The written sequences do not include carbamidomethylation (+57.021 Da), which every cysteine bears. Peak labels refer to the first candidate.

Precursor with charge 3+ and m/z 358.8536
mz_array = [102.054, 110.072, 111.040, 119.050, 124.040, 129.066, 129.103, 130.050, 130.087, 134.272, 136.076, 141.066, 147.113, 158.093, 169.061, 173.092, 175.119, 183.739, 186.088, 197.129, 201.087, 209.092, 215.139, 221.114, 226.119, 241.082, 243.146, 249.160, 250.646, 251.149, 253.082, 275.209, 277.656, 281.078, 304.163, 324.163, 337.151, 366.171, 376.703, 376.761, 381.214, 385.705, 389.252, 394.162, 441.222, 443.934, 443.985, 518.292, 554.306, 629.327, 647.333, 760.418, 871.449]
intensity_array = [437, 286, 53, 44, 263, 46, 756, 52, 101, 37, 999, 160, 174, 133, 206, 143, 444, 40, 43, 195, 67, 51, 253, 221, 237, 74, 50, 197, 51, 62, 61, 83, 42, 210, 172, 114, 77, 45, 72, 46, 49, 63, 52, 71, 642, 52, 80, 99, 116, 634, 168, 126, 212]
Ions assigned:
- 147.11: y1 +K
- 275.21: y2 +K
- 389.25: y3 +N
- 518.29: y4 +E
- 647.33: y5 +E
- 760.42: y6 +L
- 186.09: b2 +NA
- 129.10: y1-H2O
- 130.09: y1-NH3
- 250.65: y4-H2O²⁺
- 629.33: y5-H2O
- 871.45: y7-H2O
- 169.06: b2-NH3
- 158.09: a2
- 102.05: immonium E
Rank 1: NAELEENKK
Posterior probability: 99%
Other candidates: n/a
Calculated monoisotopic mass: 1073.5353 Da
Mass error: +3.4 ppm
Backbone bonds with an ion: 7 of 8
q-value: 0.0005

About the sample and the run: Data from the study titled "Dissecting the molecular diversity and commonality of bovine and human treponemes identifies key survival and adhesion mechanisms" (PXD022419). The proteins had been digested by trypsin. Instrument: Q Exactive.